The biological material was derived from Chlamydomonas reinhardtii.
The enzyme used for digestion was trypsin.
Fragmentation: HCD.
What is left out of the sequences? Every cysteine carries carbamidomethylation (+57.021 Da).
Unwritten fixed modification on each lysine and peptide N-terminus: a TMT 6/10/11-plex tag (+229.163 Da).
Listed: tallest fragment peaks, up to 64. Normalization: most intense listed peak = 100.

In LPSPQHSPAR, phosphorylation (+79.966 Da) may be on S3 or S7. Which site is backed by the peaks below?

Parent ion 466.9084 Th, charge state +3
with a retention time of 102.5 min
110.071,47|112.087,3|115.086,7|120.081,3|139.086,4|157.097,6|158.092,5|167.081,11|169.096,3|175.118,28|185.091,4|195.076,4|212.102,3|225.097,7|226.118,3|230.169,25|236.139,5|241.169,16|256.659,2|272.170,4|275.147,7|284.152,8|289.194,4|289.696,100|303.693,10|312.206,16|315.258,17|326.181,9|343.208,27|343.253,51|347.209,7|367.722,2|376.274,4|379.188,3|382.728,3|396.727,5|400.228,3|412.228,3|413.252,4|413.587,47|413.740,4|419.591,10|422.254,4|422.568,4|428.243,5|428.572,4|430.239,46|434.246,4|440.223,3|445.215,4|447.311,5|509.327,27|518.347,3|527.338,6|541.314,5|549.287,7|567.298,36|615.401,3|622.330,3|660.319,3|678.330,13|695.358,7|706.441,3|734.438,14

The modified residue is S3: LPS(+79.97)PQHSPAR. Ion evidence (y5++ at 284.152, y4 at 430.239 and y5 at 567.298) fits S3, not S7.

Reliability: 99%
Fragment ions:
175.12: y1
343.21: y3
430.24: y4
567.30: y5
284.15: y5++
695.36: y6
343.25: b1
158.09: y1-NH3
326.18: y3-NH3
412.23: y4-H2O
549.29: y5-H2O
275.15: y5-H2O++
678.33: y6-NH3
509.33: b3-H3PO4
734.44: b5-H3PO4
315.26: a1
434.25: parent-H3PO4+++
157.10: SP-CO internal
167.08: SP-H2O internal
169.10: PA internal
185.09: SP internal
225.10: HS internal
226.12: PQ internal
110.07: immonium H
112.09: immonium R-NH3
230.17: tag ion